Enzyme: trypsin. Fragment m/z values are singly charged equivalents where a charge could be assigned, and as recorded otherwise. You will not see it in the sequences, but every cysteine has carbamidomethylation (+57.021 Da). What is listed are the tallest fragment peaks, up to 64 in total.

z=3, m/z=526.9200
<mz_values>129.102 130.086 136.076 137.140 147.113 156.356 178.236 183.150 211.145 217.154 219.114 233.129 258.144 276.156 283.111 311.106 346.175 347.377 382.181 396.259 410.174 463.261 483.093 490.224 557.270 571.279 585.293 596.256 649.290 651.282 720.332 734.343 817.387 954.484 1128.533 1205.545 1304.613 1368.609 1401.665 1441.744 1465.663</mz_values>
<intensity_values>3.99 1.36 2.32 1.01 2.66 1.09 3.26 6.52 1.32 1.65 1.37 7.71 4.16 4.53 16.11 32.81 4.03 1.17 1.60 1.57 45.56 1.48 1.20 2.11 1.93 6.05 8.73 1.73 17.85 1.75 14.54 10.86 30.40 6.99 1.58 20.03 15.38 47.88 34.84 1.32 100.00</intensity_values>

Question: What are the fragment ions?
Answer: {"147.11": "y1", "276.16": "y2", "649.29": "y5", "1205.55": "y10", "1368.61": "y11", "1465.66": "y12", "211.15": "b2", "129.10": "y1-H2O", "130.09": "y1-NH3", "258.14": "y2-H2O", "1304.61": "y11-CH4SO", "1401.67": "y12-CH4SO", "183.15": "a2", "136.08": "imm. Y"}

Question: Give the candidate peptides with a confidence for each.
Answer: LPYGERVDPM[Oxidation]EEK
Est. probability: 0.99

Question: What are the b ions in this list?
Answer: b2.